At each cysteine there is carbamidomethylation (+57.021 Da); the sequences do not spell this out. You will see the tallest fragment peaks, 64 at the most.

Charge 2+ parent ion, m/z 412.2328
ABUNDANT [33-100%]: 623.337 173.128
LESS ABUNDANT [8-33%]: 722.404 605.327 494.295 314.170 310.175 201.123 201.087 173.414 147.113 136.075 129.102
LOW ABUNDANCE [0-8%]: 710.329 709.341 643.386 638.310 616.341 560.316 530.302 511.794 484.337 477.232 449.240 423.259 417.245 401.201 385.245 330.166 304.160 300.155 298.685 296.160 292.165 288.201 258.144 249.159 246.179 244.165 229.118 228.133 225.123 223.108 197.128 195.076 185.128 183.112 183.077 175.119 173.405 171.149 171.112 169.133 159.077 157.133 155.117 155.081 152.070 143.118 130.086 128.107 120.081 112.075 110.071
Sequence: TVEALYK 99%
PTMs: none
Calculated monoisotopic mass: 822.4487 Da
Precursor mass error: +2.8 ppm
Source protein: Solute carrier family 25 member 3 (SLC25A3, Q00325)
Location: 241-247
Protein's organism: Homo sapiens
Neutral mass: 822.451 Da
Matched peaks:
m/z 129.102: y1-H2O
m/z 130.086: y1-NH3
m/z 136.075: Y immonium
m/z 147.113: y1
m/z 157.133: internal AL-CO
m/z 173.128: a2
m/z 183.077: internal EA-H2O
m/z 183.112: b2-H2O
m/z 185.128: internal AL
m/z 201.087: internal EA
m/z 201.123: b2
m/z 229.118: internal VE
m/z 292.165: y2-H2O
m/z 296.160: internal EAL-H2O
m/z 300.155: internal VEA
m/z 310.175: y2
m/z 314.170: internal EAL
m/z 330.166: b3
m/z 401.201: b4
m/z 423.259: y3
m/z 477.232: internal EALY
m/z 494.295: y4
m/z 605.327: y5-H2O
m/z 623.337: y5
m/z 722.404: y6

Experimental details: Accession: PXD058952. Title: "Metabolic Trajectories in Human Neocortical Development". Species of origin: Homo sapiens. Proteolytic enzyme: trypsin. Fragmentation: HCD; instrument: Orbitrap Fusion.